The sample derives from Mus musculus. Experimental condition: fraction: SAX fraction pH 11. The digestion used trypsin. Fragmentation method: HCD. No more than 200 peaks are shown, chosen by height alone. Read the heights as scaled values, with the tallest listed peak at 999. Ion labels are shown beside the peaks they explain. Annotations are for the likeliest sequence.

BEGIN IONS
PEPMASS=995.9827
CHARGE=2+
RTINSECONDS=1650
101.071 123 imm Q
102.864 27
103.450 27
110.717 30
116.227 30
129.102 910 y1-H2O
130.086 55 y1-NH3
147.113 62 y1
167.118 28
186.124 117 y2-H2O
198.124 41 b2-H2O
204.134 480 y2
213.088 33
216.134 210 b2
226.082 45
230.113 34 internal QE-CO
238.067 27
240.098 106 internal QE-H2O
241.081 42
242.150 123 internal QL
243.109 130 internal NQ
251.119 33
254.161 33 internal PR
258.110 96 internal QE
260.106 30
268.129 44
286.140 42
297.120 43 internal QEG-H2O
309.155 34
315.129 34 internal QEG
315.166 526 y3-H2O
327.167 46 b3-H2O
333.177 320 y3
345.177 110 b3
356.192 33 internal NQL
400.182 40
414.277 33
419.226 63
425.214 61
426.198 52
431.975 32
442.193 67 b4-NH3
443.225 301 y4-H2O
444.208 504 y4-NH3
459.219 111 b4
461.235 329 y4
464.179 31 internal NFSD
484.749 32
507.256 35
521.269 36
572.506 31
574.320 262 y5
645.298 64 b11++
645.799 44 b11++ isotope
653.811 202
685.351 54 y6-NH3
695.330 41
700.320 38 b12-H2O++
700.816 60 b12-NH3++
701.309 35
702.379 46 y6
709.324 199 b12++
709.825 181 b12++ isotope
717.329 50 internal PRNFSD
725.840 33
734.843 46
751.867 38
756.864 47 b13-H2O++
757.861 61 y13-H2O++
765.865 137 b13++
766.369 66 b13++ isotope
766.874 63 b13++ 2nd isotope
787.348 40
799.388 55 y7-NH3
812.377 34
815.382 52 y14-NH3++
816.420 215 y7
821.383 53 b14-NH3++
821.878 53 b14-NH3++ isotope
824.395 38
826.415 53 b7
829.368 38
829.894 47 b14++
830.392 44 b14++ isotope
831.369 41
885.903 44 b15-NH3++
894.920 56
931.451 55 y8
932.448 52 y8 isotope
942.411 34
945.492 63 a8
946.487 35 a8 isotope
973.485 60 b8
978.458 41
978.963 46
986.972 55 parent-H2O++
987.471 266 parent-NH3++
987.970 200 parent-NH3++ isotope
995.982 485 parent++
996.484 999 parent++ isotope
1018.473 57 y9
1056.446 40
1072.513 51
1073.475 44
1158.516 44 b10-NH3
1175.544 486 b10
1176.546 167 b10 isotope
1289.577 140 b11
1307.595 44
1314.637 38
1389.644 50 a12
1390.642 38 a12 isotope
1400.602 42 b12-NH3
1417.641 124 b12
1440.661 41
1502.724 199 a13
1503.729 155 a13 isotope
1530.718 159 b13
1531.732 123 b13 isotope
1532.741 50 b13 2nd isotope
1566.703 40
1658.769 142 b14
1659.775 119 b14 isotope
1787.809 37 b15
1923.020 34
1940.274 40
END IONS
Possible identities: {"SKENPRNFSDNQLQEGK": "99%"}
PTMs: none